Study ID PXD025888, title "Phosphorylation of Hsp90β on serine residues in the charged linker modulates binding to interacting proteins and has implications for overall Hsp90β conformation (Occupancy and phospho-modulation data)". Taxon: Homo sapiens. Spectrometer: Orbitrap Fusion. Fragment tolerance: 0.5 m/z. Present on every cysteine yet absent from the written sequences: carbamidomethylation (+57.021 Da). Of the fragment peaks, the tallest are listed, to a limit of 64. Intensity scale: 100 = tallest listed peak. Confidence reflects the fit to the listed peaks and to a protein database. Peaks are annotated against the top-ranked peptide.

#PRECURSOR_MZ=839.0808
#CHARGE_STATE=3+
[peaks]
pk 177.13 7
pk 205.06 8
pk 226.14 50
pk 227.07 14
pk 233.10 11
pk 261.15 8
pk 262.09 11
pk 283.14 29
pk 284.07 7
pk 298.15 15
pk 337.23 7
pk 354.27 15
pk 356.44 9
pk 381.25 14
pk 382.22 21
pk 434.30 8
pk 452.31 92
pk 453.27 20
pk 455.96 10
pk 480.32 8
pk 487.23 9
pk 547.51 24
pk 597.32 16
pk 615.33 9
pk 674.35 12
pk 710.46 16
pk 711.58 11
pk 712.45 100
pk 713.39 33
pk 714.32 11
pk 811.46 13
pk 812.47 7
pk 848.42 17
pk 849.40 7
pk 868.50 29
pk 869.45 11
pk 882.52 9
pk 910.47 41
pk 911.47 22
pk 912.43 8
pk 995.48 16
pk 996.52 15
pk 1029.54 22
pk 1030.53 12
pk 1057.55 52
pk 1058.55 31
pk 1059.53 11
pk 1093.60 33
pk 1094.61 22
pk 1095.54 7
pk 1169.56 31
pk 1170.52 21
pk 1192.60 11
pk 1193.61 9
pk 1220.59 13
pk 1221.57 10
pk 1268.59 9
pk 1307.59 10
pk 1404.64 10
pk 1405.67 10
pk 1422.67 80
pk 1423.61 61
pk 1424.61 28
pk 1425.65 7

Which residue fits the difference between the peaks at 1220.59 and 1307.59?
That is a gap of 87.00, so it matches serine (S) (residue mass 87.03).

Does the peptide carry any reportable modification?
Yep: a heavy SILAC label on R1 and a heavy SILAC label on K22.

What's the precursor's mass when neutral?
2514.221 Da, i.e. (m/z − 1.00728) × 3.

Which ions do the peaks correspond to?
226.14 [y2+]; 452.31 [y4+]; 615.33 [y5+]; 712.45 [y6+]; 811.46 [y7+]; 868.50 [y8+]; 996.52 [y9+]; 1093.60 [y10+]; 547.51 [y10++]; 597.32 [b5+]; 710.46 [b6+]; 910.47 [b8+]; 455.96 [b8++]; 1057.55 [b9+]; 1220.59 [b10+]; 1307.59 [b11+]; 1422.67 [b12+]; 337.23 [y3-H2O+]; 434.30 [y4-H2O+]; 1404.64 [b12-H2O+]; 882.52 [a8+]; 1029.54 [a9+]; 1192.60 [a10+]; 453.27 [y4+ isotope]; 713.39 [y6+ isotope]; 812.47 [y7+ isotope]; 869.45 [y8+ isotope]; 911.47 [b8+ isotope]; 1058.55 [b9+ isotope]; 1094.61 [y10+ isotope]; 1221.57 [b10+ isotope]; 1405.67 [b12-H2O+ isotope]; 1423.61 [b12+ isotope]

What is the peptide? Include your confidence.
R[Label:13C(6)15N(4)]GPFELEAFYSDPQGVPYPEAK[Label:13C(6)15N(2)]
Estimated confidence: 0.99
Alternative assignments: none